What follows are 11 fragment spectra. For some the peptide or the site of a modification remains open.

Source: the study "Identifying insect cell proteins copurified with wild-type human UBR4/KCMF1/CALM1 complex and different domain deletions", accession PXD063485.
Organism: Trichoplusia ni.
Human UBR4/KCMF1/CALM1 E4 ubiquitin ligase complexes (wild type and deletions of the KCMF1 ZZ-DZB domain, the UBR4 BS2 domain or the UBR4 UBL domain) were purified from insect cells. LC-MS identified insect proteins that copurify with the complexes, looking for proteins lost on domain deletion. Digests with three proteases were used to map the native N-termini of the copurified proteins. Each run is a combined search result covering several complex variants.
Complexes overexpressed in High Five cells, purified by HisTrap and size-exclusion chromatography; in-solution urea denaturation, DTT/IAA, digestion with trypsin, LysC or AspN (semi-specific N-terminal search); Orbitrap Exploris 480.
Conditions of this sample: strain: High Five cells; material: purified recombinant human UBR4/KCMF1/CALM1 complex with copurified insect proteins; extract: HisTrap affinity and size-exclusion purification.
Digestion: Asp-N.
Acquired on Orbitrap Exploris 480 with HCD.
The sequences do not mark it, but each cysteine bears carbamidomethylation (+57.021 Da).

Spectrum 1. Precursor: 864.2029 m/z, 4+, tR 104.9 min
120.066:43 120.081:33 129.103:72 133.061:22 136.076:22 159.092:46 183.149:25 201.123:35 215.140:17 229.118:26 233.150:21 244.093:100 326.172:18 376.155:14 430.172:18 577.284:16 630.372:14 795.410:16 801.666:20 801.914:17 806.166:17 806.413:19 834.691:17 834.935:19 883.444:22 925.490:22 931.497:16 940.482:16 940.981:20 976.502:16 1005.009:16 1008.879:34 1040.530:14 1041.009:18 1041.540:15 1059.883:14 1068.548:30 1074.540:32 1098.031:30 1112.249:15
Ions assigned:
120.066  y1
233.150  y2
630.372  y12^2
1008.879  y27^3
244.093  b2
430.172  b3
940.482  b15^2
1005.009  b16^2
1040.530  b17^2
1098.031  b18^2
1074.540  b28^3
1112.249  b29^3
215.140  y2-H2O
201.123  VT internal
136.076  immonium Y
159.092  immonium W
940.981  b15^2 isotope
Top candidate: DQWPIKLAEYIRHNDEAN[Deamidated]GKAAERIVTTLT
How sure: moderate
Also possible: DQWPIKLAEYIRHNDEANGKAAERIVTTLT with an M+1 precursor (very weak); DQWPIKLAEYIRHN[Deamidated]DEANGKAAERIVTTLT (very weak)
Observed mass: 3452.782 Da

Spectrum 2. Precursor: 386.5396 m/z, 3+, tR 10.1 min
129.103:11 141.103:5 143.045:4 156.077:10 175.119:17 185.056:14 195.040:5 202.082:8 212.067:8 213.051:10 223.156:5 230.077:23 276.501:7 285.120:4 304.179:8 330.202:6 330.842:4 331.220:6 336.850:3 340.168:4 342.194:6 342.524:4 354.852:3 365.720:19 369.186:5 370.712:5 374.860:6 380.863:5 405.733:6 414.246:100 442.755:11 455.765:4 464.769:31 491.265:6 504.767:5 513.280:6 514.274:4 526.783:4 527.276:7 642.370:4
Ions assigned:
175.119  y1
331.220  y2
330.202  y5^2
365.720  y6^2
414.246  y7^2
276.501  y7^3
464.769  y8^2
230.077  b2
514.274  y4-NH3
642.370  y5-NH3
405.733  y7-NH3^2
455.765  y8-H2O^2
212.067  b2-H2O
213.051  b2-NH3
202.082  a2
380.863  prec-NH3^3
Top candidate: DNTPAKAERR
How sure: very strong
Calculated monoisotopic mass: 1156.5949 Da; Intensity explained: 64%; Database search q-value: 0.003; Observed mass: 1156.597 Da

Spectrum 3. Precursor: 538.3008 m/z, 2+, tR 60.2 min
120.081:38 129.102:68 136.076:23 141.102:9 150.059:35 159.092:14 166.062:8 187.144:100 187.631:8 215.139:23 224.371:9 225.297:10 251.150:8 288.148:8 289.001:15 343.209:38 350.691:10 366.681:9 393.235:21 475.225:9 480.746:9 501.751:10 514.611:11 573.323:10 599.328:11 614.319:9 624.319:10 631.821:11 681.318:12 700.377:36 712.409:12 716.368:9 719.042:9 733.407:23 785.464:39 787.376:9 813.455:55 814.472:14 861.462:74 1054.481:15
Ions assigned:
150.059  y1
733.407  y6
861.462  y7
215.139  b2
700.377  b6
350.691  b6^2
813.455  b7
187.144  a2
785.464  a7
Top candidate: TLQSRNILM
How sure: very strong
Calculated monoisotopic mass: 1074.5856 Da; Intensity explained: 47%; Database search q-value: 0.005; Observed mass: 1074.587 Da

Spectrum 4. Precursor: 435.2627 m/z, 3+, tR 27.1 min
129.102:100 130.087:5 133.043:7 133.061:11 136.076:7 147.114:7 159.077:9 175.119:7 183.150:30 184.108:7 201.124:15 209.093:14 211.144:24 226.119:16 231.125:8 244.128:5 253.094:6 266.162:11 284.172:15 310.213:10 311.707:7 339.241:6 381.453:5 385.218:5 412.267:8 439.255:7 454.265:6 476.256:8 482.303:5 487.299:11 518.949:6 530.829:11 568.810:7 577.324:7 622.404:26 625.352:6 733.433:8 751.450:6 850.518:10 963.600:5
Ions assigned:
147.114  y1
284.172  y2
412.267  y3
622.404  y5
311.707  y5^2
751.450  y6
850.518  y7
963.600  y8
482.303  y8^2
530.829  y9^2
244.128  b2
454.265  b4
129.102  y1-H2O
130.087  y1-NH3
266.162  y2-H2O
733.433  y6-H2O
226.119  b2-H2O
310.213  PLV internal
339.241  KPL internal
439.255  PLVE internal
Top candidate: DKPLVEPIKHK
How sure: very strong
Calculated monoisotopic mass: 1302.7660 Da; Intensity explained: 58%; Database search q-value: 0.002; Observed mass: 1302.766 Da

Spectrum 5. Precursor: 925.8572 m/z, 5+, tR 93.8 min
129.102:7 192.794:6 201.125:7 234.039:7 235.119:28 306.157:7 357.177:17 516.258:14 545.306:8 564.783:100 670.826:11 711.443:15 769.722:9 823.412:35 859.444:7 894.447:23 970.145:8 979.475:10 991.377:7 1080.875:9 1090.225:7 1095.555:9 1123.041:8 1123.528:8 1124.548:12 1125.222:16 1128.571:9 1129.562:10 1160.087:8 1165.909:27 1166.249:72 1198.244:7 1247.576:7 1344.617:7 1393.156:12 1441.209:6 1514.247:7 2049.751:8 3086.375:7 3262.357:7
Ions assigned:
823.412  y6
894.447  y7
516.258  y8^2
1128.571  y9
564.783  y9^2
670.826  y11^2
970.145  y24^3
1198.244  y30^3
357.177  b4
711.443  b7
545.306  b11^2
1160.087  b21^2
1095.555  b29^3
1166.249  b31^3
1514.247  y25-H2O^2
201.125  a2
235.119  HP internal
306.157  PHA internal
Top candidate: DLGALKLPSHGYPTEHPFN[Deamidated]KDGYRYILAEPDPHAPFRQEF with an M+1 precursor
How sure: moderate
Also possible: DLGALKLPSHGYPTEHPFNKDGYRYILAEPDPHAPFRQEF with an M+2 precursor (very weak)
The 1 Da shift has two readings: isotope or deamidation.
Observed mass: 4624.250 Da (M+1 peak)

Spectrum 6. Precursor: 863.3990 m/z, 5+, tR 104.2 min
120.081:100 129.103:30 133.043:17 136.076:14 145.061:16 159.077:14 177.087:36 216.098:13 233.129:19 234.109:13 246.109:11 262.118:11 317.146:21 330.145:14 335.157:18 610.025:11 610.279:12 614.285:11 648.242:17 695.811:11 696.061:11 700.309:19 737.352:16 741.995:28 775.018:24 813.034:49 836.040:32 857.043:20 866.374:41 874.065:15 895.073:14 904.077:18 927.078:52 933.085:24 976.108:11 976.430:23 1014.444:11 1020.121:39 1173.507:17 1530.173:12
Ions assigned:
177.087  y2
234.109  y3
335.157  y4
648.242  b5
700.309  b12^2
741.995  b20^3
775.018  b21^3
813.034  b22^3
866.374  b23^3
904.077  b24^3
933.085  b25^3
1020.121  b27^3
159.077  y2-H2O
216.098  y3-H2O
317.146  y4-H2O
145.061  GS internal
246.109  TGS internal
262.118  FN internal
737.352  PYSEFI internal
120.081  immonium F
133.043  immonium C(cam)
136.076  immonium Y
Top candidate: DTRCN[Deamidated]NTSKPSHTVDAHTAEVNCLSFNPYSEFILATGSA
How sure: moderate
Also possible: DTRCNNTSKPSHTVDAHTAEVNCLSFNPYSEFILATGSA with an M+1 precursor (very weak); DTR[Deamidated]CNNTSKPSHTVDAHTAEVNCLSFNPYSEFILATGSA (very weak)
Observed mass: 4311.959 Da

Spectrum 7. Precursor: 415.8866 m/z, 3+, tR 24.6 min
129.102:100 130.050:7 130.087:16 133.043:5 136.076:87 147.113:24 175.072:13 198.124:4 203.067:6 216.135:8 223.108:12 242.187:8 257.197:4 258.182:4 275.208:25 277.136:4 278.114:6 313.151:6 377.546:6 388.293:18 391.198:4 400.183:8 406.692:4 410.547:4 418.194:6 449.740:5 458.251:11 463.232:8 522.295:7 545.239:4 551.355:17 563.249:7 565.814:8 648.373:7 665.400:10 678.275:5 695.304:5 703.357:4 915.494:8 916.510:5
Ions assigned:
147.113  y1
275.208  y2
388.293  y3
551.355  y4
665.400  y5
915.494  y7
458.251  y7^2
522.295  y8^2
565.814  y9^2
377.546  y9^3
203.067  b2
418.194  b4
695.304  b6
129.102  y1-H2O
130.087  y1-NH3
257.197  y2-H2O
258.182  y2-NH3
648.373  y5-NH3
449.740  y7-NH3^2
313.151  b3-H2O
400.183  b4-H2O
563.249  b5-H2O
678.275  b6-NH3
175.072  a2
198.124  SK-H2O internal
216.135  SK internal
242.187  IK internal
278.114  YN internal
391.198  NYI internal
136.076  immonium Y
Top candidate: DSKSYNYIKK
How sure: very strong
Calculated monoisotopic mass: 1244.6401 Da; Intensity explained: 88%; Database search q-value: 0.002; Observed mass: 1244.638 Da

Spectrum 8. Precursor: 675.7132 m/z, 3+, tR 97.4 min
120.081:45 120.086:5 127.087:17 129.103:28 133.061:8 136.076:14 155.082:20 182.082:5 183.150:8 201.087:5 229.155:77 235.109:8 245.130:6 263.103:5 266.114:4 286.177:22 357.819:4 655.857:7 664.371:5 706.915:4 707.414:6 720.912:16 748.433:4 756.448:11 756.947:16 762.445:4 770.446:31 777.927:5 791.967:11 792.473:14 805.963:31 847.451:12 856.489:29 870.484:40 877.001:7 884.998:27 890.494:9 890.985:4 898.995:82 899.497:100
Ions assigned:
229.155  y2
286.177  y3
245.130  b2
847.451  b7
664.371  b12^2
720.912  b13^2
770.446  b14^2
805.963  b15^2
870.484  b16^2
898.995  b17^2
655.857  b12-NH3^2
890.494  b17-NH3^2
127.087  PG-CO internal
155.082  PG internal
201.087  AE internal
120.081  immonium F
899.497  b17^2 isotope
Top candidate: PFARFVEPGRVALVAEGPL
How sure: strong
Calculated monoisotopic mass: 2024.1207 Da; Intensity explained: 69%; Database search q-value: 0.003; Observed mass: 2024.118 Da

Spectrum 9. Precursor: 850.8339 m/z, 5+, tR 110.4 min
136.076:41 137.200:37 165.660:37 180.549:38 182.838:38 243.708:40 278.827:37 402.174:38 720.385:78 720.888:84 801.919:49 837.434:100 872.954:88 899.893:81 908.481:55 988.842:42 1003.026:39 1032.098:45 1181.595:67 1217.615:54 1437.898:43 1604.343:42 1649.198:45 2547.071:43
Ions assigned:
1003.026  y16^2
1181.595  y19^2
720.385  b13^2
801.919  b14^2
837.434  b15^2
872.954  b16^2
908.481  b17^2
136.076  immonium Y
720.888  b13^2 isotope
Top candidate: DARGLRDLTNVDIYAAAAEVEAELKNKRTARCLQWCA with an M+2 precursor
How sure: weak
Observed mass: 4249.133 Da (M+2 peak)

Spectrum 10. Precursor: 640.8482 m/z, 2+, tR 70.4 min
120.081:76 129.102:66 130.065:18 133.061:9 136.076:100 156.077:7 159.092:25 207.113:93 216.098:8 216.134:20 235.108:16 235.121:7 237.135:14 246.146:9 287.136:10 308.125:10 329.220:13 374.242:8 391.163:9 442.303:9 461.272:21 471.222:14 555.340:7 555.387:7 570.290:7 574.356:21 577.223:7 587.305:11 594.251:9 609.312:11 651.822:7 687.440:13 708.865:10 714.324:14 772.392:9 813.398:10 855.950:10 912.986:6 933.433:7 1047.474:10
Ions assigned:
133.061  y1
246.146  y2
374.242  y3
461.272  y4
574.356  y5
687.440  y6
308.125  b3
594.251  b6
391.163  b4-H2O
577.223  b6-NH3
287.136  TNA internal
329.220  ISK internal
442.303  IISK internal
136.076  immonium Y
Top candidate: SGYTNAIISKLN
How sure: very strong
Calculated monoisotopic mass: 1279.6772 Da; Intensity explained: 34%; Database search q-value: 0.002; Observed mass: 1279.682 Da

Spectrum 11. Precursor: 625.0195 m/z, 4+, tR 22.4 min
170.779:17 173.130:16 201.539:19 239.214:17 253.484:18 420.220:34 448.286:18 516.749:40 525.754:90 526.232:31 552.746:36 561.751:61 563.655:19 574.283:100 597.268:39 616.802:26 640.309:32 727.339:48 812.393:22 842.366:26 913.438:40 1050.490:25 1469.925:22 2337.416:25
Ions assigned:
420.220  y4
640.309  y6
727.339  y7
842.366  y8
526.232  b10^2
561.751  b11^2
597.268  b12^2
552.746  b11-H2O^2
Top candidate: DHARPNSN[Deamidated]GTAASSSNSDSGYGSTR
How sure: moderate
Also possible: DHARPN[Deamidated]SNGTAASSSNSDSGYGSTR (very weak)
Positional isomers that this scan does not fully resolve.
Observed mass: 2496.049 Da